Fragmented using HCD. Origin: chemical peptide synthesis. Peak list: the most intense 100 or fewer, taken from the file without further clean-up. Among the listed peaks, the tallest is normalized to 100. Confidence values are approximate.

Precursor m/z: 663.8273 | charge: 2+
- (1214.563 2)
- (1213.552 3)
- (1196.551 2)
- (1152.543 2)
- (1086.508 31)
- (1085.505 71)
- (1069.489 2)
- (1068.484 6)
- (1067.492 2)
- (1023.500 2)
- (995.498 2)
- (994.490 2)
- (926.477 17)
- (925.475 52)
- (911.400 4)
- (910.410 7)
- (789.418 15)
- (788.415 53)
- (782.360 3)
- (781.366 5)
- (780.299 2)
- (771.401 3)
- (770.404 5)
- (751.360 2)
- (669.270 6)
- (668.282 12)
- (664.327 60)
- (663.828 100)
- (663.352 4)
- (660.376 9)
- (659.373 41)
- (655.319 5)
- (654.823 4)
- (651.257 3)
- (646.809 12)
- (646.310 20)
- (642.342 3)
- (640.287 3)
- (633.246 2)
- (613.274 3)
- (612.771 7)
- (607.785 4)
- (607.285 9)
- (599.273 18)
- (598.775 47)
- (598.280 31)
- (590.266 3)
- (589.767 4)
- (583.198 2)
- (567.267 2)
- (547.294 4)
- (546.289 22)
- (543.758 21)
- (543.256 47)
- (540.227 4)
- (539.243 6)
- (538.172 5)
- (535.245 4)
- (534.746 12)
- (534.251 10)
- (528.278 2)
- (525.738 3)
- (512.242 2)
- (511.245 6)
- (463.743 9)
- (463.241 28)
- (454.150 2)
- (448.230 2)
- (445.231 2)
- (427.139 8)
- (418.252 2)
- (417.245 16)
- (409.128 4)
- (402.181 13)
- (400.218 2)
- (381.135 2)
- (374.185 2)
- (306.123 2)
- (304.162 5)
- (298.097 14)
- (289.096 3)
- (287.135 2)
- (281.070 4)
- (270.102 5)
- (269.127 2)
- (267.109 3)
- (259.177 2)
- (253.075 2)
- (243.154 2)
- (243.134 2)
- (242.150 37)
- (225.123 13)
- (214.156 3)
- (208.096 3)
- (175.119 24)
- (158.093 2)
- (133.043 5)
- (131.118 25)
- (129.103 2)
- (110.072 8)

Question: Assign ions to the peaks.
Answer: 110.07 [imm(H)]; 133.04 [imm(C(cam))]; 158.09 [y1-NH3]; 175.12 [y1]; 214.16 [a2]; 225.12 [b2-NH3]; 242.15 [b2]; 243.13 [internal EI]; 243.15 [b2 13C]; 267.11 [internal HE]; 270.10 [internal C[+57.0215]H-CO]; 287.14 [y2-NH3]; 289.10 [internal QC[+57.0215]]; 298.10 [internal C[+57.0215]H]; 304.16 [y2]; 374.19 [a3]; 400.22 [y3-NH3]; 402.18 [b3]; 409.13 [internal C[+57.0215]HE-H2O]; 417.25 [y3]; 418.25 [y3 13C]; 427.14 [internal C[+57.0215]HE]; 463.24 [y7²⁺]; 463.74 [y7²⁺ 13C]; 511.25 [a4]; 528.28 [y4-H2O]; 534.25 [y8-H2O²⁺]; 534.75 [y8-NH3²⁺]; 535.25 [y8-NH3²⁺ 13C]; 539.24 [b4]; 540.23 [internal C[+57.0215]HEI]; 543.26 [y8²⁺]; 543.76 [y8²⁺ 13C]; 546.29 [y4]; 547.29 [y4 13C]; 598.28 [y9-H2O²⁺]; 598.78 [y9-NH3²⁺]; 599.27 [y9-NH3²⁺ 13C]; 607.29 [y9²⁺]; 607.79 [y9²⁺ 13C]; 640.29 [a5]; 642.34 [y5-NH3]; 651.26 [b5-NH3]; 654.82 [prec-H2O²⁺]; 655.32 [prec-NH3²⁺]; 659.37 [y5]; 660.38 [y5 13C]; 663.83 [prec²⁺]; 664.33 [prec²⁺ 13C]; 668.28 [b5]; 770.40 [y6-H2O]; 771.40 [y6-H2O 13C]; 781.37 [b6]; 788.42 [y6]; 789.42 [y6 13C]; 910.41 [b7]; 925.48 [y7]; 926.48 [y7 13C]; 995.50 [a8]; 1023.50 [b8]; 1067.49 [y8-H2O]; 1068.48 [y8-NH3]; 1069.49 [y8-NH3 13C]; 1085.51 [y8]; 1086.51 [y8 13C]; 1152.54 [b9]

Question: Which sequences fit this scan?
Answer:
1. LQC[+57.0215]HEIELER (0.99)